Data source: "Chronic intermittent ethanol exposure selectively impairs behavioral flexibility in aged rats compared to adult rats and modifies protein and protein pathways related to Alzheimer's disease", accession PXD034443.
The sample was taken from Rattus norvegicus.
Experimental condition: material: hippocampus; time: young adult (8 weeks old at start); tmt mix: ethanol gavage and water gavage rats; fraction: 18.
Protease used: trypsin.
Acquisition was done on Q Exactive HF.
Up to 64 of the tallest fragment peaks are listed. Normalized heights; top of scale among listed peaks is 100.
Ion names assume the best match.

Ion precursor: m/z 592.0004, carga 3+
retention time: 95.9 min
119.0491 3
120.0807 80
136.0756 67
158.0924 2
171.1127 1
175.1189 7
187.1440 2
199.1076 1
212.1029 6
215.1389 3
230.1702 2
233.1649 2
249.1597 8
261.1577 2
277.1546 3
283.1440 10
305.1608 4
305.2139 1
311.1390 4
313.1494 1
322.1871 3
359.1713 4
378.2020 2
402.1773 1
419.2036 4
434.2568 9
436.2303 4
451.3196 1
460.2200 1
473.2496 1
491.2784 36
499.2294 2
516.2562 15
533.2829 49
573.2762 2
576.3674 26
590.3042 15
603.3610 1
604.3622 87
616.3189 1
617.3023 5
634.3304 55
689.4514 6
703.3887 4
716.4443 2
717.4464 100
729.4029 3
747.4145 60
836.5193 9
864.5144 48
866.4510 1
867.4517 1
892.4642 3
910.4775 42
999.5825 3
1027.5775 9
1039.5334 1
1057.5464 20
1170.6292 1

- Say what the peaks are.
    717.45 b4
  604.36 b3
  120.08 immonium F
  136.08 immonium Y
  747.41 y6
  634.33 y5
  533.28 y4
  864.51 b5
  910.48 y7
  491.28 b2
  576.37 a3
  1057.55 y8
  516.26 y4-NH3
  283.14 int(FY-CO)
  1027.58 b6
  434.26 b1
  836.52 a5
  249.16 int(YI-CO)
  175.12 y1
  212.10 int(PN)
  689.45 a4
  617.30 y5-NH3
  419.20 y3-NH3
  305.16 y2-NH3
  436.23 y3
  359.17 int(PNF)
  311.14 int(FY)
  729.40 y6-H2O
  322.19 y2
  277.15 int(YI)
  999.58 a6
  892.46 y7-H2O
  215.14 int(IT)
  261.16 int(LF)
  233.16 int(LF-CO)
  158.09 y1-NH3
  187.14 int(IT-CO)
  378.20 int(YIT)
  1039.53 y8-H2O
  616.32 y5-H2O
  305.21 whole tag
  199.11 int(TP)
  1170.63 y9
  171.11 int(GI)
  460.22 int(TPNF)
  313.15 int(TPN)

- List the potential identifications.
  * (tmtpro)-EGILFYITPNFR	very high